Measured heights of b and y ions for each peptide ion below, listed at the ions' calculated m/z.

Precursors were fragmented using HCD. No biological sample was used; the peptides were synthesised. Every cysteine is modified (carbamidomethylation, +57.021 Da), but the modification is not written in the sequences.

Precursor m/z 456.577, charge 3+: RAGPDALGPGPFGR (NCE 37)
(175.119,8) y1
(228.146,2) b2
(232.140,5) y2
(238.634,12) y4 2+
(267.145,1) y5 2+
(285.167,4) b3
(315.672,14) y6 2+
(344.182,1) y7 2+
(379.209,10) y3
(382.220,1) b4
(476.262,29) y4
(497.247,100) b5
(533.283,57) y5
(568.284,72) b6
(630.336,33) y6
(681.368,7) b7
(687.357,30) y7
(738.389,15) b8
(800.441,2) y8

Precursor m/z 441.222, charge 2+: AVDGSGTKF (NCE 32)
(166.086,9) y1
(171.113,51) b2
(286.140,6) b3
(294.181,40) y2
(395.229,7) y3
(452.250,12) y4
(539.282,10) y5
(596.304,36) y6
(711.331,100) y7
(810.399,6) y8

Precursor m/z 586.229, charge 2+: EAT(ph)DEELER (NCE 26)
(175.119,39) y1
(201.087,19) b2
(304.162,63) y2
(382.101,4) b3
(395.682,2) y6 2+
(417.246,75) y3
(497.128,2) b4
(521.708,2) y8 2+
(546.288,100) y4
(626.171,1) b5
(675.331,81) y5
(790.358,46) y6
(971.372,16) y7
(1042.409,2) y8

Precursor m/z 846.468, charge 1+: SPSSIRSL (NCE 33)
(185.092,33) b2
(272.124,27) b3
(359.156,43) b4
(375.235,26) y3
(472.240,27) b5
(488.319,15) y4
(575.351,16) y5
(628.341,100) b6
(662.383,21) y6
(715.373,29) b7
(759.436,13) y7

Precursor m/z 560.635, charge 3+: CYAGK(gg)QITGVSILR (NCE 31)
(175.119,8) y1
(288.203,5) y2
(324.101,22) b2
(347.652,4) b5 2+
(373.232,2) y7 2+
(395.138,17) b3
(401.287,6) y3
(411.682,8) b6 2+
(452.160,4) b4
(468.224,3) b7 2+
(488.319,45) y4
(518.748,3) b8 2+
(547.258,2) b9 2+
(587.388,14) y5
(614.872,3) y10 2+
(643.383,4) y11 2+
(644.409,88) y6
(678.902,7) y12 2+
(694.298,6) b5
(745.457,100) y7
(760.433,1) y13 2+
(822.356,14) b6
(858.541,20) y8
(935.440,3) b7
(986.599,10) y9

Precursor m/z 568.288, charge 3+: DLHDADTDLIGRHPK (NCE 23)
(147.113,2) y1
(229.118,9) b2
(244.166,41) y2
(354.219,5) y6 2+
(366.177,32) b3
(410.761,45) y7 2+
(481.204,9) b4
(518.799,25) y9 2+
(576.312,9) y10 2+
(594.347,18) y5
(611.831,23) y11 2+
(661.820,7) b12 2+
(667.268,14) b6
(669.344,100) y12 2+
(707.431,7) y6
(730.350,64) b13 2+
(737.873,57) y13 2+
(883.343,27) b8
(996.427,9) b9

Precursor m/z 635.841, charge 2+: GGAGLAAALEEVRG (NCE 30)
(186.087,6) b3
(232.140,6) y2
(243.109,25) b4
(331.209,10) y3
(356.193,17) b5
(427.230,14) b6
(460.251,10) y4
(498.267,7) b7
(569.304,5) b8
(589.294,23) y5
(682.388,1) b9
(702.378,34) y6
(773.415,57) y7
(844.452,83) y8
(915.489,100) y9
(1028.573,7) y10
(1085.595,8) y11

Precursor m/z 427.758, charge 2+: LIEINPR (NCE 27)
(227.175,15) b2
(272.172,5) y2
(356.218,3) b3
(371.216,2) y6 2+
(386.215,6) y3
(499.299,18) y4
(628.341,100) y5
(741.425,11) y6

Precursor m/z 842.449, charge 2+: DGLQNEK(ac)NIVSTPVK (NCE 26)
(147.113,13) y1
(173.056,4) b2
(246.181,3) y2
(286.140,39) b3
(343.234,100) y3
(414.198,22) b4
(444.282,34) y4
(514.311,2) y9 2+
(528.241,12) b5
(531.314,93) y5
(630.382,67) y6
(635.854,4) y11 2+
(657.284,16) b6
(699.883,31) y12 2+
(743.466,22) y7
(756.425,7) y13 2+
(769.396,2) b14 2+
(784.936,1) y14 2+
(827.389,11) b7
(857.509,57) y8
(941.432,7) b8
(1027.615,69) y9
(1054.516,21) b9
(1153.585,12) b10
(1156.657,40) y10
(1240.617,2) b11
(1270.700,89) y11
(1341.664,2) b12
(1398.759,14) y12

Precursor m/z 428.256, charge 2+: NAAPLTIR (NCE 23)
(186.087,37) b2
(257.124,25) b3
(300.197,24) y5 2+
(335.716,8) y6 2+
(389.251,2) y3
(502.335,2) y4
(599.388,100) y5
(670.425,32) y6
(741.462,2) y7

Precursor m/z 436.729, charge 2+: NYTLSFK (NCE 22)
(147.113,12) y1
(278.114,22) b2
(294.181,12) y2
(298.176,1) y5 2+
(379.161,9) b3
(379.708,11) y6 2+
(381.213,29) y3
(494.297,49) y4
(595.345,100) y5
(758.408,24) y6